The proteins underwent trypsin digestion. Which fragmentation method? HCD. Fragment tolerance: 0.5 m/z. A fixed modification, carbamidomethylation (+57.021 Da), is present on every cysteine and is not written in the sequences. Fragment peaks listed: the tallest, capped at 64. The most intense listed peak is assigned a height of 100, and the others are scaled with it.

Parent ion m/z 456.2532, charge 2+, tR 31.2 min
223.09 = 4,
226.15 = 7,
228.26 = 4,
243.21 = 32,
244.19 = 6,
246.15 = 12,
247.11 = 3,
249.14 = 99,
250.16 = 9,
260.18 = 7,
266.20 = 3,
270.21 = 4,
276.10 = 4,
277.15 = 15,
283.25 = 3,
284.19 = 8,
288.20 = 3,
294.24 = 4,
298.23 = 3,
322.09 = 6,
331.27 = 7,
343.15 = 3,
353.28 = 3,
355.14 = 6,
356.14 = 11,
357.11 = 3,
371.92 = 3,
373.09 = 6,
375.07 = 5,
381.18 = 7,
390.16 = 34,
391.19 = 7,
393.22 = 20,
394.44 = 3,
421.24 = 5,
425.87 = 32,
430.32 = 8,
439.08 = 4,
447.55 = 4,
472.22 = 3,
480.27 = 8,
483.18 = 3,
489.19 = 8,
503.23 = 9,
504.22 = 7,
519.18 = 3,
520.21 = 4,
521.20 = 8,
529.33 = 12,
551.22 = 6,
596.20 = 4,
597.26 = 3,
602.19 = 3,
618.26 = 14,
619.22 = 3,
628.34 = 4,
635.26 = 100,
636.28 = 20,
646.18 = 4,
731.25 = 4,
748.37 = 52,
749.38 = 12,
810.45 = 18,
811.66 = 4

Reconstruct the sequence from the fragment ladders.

The precursor is at m/z 456.2532, its charge is 2+, and its neutral mass is 910.492 Da.

y-ion ladder, read starting at the C-terminus, from H2O plus a proton (19.018):
y2 246.15: +227.13 = a gap consistent with A + R, or K/Q + V, or L/I + N
y3 393.22: +147.07 = F
y4 521.20: +127.98 = K/Q
y5 635.26: +114.06 = N
y6 748.37: +113.11 = L/I
From the final y ion to the full peptide (MH+): 163.13 = Y

b series, read from the N-terminus, beginning at a proton (1.007):
b2 277.15: +276.14 = a gap consistent with E + F, or E + M(+15.99), or L/I + Y
b3 391.19: +114.04 = N
b4 519.18: +127.99 = K/Q
(MH+ - H2O) less the final b ion: 374.31 = a gap (residues unknown)

Reading, N- to C-terminus: YLN(K/Q)F<gap 227.13> (unresolved stretches are given as masses). L is written for L/I.

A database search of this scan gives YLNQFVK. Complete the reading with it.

VK accounts for the 227.13 gap (calc. 227.163).
Its calculated mass is 910.491 Da, and the precursor gives 910.492.

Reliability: 99%
Assigned peaks:
246.15: y2 +VK
393.22: y3 +F
521.20: y4 +Q
635.26: y5 +N
748.37: y6 +L
277.15: b2 +YL
391.19: b3 +N
519.18: b4 +Q
503.23: y4-H2O
618.26: y5-NH3
373.09: b3-H2O
249.14: a2
619.22: y5-NH3 13C
636.28: y5 13C
749.38: y6 13C